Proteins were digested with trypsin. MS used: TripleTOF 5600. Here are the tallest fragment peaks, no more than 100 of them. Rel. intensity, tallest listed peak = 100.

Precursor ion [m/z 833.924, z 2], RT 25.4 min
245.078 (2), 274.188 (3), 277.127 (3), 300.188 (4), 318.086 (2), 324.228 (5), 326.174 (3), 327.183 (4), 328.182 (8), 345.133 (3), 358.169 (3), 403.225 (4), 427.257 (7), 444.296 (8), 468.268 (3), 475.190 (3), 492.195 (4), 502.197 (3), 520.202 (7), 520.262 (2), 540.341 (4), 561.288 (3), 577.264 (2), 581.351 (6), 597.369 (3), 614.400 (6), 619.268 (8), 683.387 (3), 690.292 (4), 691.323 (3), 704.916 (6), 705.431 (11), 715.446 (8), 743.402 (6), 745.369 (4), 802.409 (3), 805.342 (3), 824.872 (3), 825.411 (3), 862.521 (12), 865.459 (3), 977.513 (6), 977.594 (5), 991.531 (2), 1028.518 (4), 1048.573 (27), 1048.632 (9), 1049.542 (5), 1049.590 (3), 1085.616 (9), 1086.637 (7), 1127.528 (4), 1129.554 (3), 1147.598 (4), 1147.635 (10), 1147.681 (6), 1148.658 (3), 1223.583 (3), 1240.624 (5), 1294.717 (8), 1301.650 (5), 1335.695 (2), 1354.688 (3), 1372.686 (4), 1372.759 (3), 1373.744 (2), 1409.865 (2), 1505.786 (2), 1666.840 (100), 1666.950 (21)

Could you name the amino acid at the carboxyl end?
Arginine (R).

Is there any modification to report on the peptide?
No.

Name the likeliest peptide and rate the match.
- AGDEFVADFTGLGLVR: confident

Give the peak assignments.
1666.840 (prec+), 1048.573 (y10+), 862.521 (y8+), 1147.635 (y11+), 715.446 (y7+), 619.268 (b6+), 1294.717 (y12+), 444.296 (y4+), 427.257 (y4-NH3+), 520.202 (b5+), 977.513 (y9+), 614.400 (y6+), 690.292 (b7+), 540.341 (y5-NH3+), 597.369 (y6-NH3+), 274.188 (y2+), 502.197 (b5-H2O+), 805.342 (b8+), 825.411 (prec-NH3++), 1049.590 (y10+ iso1), 1223.583 (b12+)

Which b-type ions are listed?
b5, b6, b7, b8 and b12.

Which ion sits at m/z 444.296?
m/z 444.296 is identified as y4+, representing the last 4 residues (GLVR), charge 1+.

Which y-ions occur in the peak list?
y2, y4, y6, y7, y8, y9, y10, y11 and y12.

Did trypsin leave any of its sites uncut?
None present.